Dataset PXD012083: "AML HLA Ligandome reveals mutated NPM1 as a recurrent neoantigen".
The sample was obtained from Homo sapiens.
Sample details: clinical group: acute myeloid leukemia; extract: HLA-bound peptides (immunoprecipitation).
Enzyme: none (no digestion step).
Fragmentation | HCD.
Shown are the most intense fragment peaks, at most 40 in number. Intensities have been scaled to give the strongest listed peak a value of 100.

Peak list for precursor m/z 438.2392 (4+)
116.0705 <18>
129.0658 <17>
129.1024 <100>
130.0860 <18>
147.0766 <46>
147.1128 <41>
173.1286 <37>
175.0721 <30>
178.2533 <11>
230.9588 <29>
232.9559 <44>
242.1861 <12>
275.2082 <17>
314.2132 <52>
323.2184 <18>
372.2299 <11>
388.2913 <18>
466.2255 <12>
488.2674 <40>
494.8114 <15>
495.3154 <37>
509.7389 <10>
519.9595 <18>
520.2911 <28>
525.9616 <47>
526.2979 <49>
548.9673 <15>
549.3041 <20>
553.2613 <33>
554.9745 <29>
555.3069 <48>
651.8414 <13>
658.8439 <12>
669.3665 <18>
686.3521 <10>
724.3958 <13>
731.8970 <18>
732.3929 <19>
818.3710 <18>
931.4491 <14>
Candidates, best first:
#1 SSISRKSEDDEKLKK (99%)
Mods: none | Error: +0.5 ppm | Cleavages seen: 7 of 14 | Protein match: SAP domain-containing ribonucleoprotein (SARNP, P82979) | Location: 162-176 | Neutral mass: 1748.928 Da
Annotated peaks:
129.1024,y1-18
130.0860,y1-17
147.0766,a2
147.1128,y1
175.0721,b2
275.2082,y2
314.2132,y5-18^2
323.2184,y5^2
388.2913,y3
488.2674,y12^3
525.9616,y13^3
526.2979,y13^3+i
553.2613,b10^2
554.9745,y14^3
555.3069,y14^3+i
731.8970,y12^2
732.3929,y12^2+i